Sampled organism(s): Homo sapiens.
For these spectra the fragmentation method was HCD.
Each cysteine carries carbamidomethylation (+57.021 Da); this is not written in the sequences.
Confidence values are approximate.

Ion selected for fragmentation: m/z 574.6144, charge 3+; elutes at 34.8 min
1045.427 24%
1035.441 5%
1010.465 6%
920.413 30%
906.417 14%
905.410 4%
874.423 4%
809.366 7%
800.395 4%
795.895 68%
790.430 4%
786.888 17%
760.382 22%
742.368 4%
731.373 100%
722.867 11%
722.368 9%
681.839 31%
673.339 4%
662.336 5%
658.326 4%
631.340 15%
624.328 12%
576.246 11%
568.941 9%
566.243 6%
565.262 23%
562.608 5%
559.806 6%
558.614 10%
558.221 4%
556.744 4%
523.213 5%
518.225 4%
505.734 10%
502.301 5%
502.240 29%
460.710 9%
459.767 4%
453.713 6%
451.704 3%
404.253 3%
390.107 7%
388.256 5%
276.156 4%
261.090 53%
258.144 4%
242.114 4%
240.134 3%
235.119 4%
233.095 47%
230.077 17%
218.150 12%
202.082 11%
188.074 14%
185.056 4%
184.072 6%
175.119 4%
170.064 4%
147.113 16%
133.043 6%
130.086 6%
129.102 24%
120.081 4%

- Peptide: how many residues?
  The peptide has 14 residues.

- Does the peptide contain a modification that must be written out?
  No, none to report.

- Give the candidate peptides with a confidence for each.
  MEVDEAEKKEEKEK
Confidence: confident, 99%

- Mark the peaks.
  {"y12^2": 731.373, "y13^2": 795.895, "b2": 261.090, "a2": 233.095, "y11^2": 681.839, "y1-H2O": 129.102, "y13-H2O^2": 786.888, "y1": 147.113, "y10^2": 624.328, "y12-NH3^2": 722.867, "precursor-NH3^3": 568.941, "y12-H2O^2": 722.368, "y9^2": 559.806, "y1-NH3": 130.086, "y5": 662.336, "y2": 276.156, "y7^2": 459.767, "y2-H2O": 258.144, "y6": 790.430, "y3": 404.253}